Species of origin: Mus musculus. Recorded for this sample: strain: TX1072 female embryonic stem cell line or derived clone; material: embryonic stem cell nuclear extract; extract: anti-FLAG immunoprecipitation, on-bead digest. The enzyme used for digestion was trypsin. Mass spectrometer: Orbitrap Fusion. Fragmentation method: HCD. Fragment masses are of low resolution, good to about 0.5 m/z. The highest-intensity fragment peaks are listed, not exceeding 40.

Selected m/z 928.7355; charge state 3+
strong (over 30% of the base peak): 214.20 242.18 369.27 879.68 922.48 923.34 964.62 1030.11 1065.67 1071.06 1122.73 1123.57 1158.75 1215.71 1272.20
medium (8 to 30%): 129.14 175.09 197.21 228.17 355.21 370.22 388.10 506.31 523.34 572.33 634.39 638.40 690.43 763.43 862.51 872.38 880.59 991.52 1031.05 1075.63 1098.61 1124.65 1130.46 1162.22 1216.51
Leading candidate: QILNADAM(ox)GCCGD(-h2o)DSGLMEVEGAHPPR
ID confidence: doubtful
Other contenders: QILNADAM(ox)GCCGDD(-h2o)SGLMEVEGAHPPR - doubtful; QILNADAMGCCGD(-h2o)DSGLM(ox)EVEGAHPPR - doubtful
Source protein: Protein virilizer homolog (Virma, A2AIV2)
Protein's organism: Mus musculus
Neutral mass: 2783.185 Da
Marked peaks (first sequence): y1 175.09 | a2 214.20 | b2 242.18 | b3 355.21 | y3 369.27 | y3 iso1 370.22 | y4 506.31 | b5-17 523.34 | y6 634.39 | b6-17 638.40 | y13^2+ 690.43 | y7 763.43 | y8 862.51 | y9 991.52 | y20^2+ 1030.11 | y21^2+ 1065.67 | y10 1122.73 | y23^2+ 1158.75 | y24^2+ 1215.71 | y25^2+ 1272.20